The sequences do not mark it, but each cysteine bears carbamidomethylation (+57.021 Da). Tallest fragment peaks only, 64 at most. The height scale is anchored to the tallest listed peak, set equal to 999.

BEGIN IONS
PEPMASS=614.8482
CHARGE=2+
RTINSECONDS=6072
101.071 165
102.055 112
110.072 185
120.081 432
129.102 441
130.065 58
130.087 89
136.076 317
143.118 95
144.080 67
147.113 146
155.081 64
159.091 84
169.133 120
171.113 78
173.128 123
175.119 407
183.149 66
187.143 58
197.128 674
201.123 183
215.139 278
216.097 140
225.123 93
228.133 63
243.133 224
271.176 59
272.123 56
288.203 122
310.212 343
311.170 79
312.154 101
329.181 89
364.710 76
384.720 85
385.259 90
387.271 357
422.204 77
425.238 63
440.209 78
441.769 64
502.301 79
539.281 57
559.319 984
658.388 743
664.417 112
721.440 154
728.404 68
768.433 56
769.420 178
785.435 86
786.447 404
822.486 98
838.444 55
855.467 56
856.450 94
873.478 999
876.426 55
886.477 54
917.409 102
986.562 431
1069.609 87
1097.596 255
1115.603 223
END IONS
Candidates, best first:
- [+27.9949]-ITLSQVGDVLR (tentative, 55%)
- IT[+27.9949]LSQVGDVLR (doubtful, 35%)
The doubt is over which residue is modified.
Taxon: Mus musculus
Neutral mass: 1227.682 Da
Assignments under the best match: 101.071 Q immonium, 173.128 LS-CO internal, 175.119 y1, 201.123 LS internal, 215.139 a2, 216.097 SQ internal, 225.123 b2-H2O, 228.133 QV internal, 243.133 b2, 271.176 y2-NH3, 272.123 VGD internal, 288.203 y2, 311.170 LSQ-H2O internal, 329.181 LSQ internal, 384.720 y7-H2O(2+), 387.271 y3, 425.238 b4-H2O, 502.301 y4, 559.319 y5, 658.388 y6, 768.433 y7-H2O, 769.420 y7-NH3, 786.447 y7, 855.467 y8-H2O, 856.450 y8-NH3, 873.478 y8, 986.562 y9, 1069.609 y10-H2O

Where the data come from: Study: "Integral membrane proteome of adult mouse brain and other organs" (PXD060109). Sample: Mus musculus. Sample conditions: genotype: wild type; material: skeletal muscle; extract: integral membrane fraction (carbonate-extracted); time: adult. The protein sample was treated with trypsin for digestion.